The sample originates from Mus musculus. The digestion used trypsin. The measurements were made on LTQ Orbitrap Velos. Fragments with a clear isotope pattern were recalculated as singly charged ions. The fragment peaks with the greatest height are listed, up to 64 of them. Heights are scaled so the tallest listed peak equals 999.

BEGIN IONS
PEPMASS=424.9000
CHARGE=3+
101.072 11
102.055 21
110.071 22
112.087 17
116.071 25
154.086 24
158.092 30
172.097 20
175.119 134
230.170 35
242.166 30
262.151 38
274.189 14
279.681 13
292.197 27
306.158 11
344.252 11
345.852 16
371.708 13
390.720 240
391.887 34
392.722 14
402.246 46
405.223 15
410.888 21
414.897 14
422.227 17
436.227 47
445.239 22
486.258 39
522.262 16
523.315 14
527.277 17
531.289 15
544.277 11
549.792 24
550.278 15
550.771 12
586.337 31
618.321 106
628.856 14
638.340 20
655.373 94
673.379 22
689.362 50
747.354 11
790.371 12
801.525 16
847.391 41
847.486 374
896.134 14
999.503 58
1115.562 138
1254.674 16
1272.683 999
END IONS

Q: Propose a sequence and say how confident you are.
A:
* (+229.16)-PRGDSEQVR | 99%

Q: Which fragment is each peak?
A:
imm. Q	101.072
imm. E	102.055
imm. R-NH3	112.087
y1-NH3	158.092
y1	175.119
tag ion	230.170
b2++	242.166
y2	274.189
b5++	371.708
y3	402.246
b6++	436.227
b3-NH3	523.315
y4	531.289
b8++	549.792
y5	618.321
b4-NH3	638.340
b4	655.373
y7	790.371
b7	999.503
parent	1272.683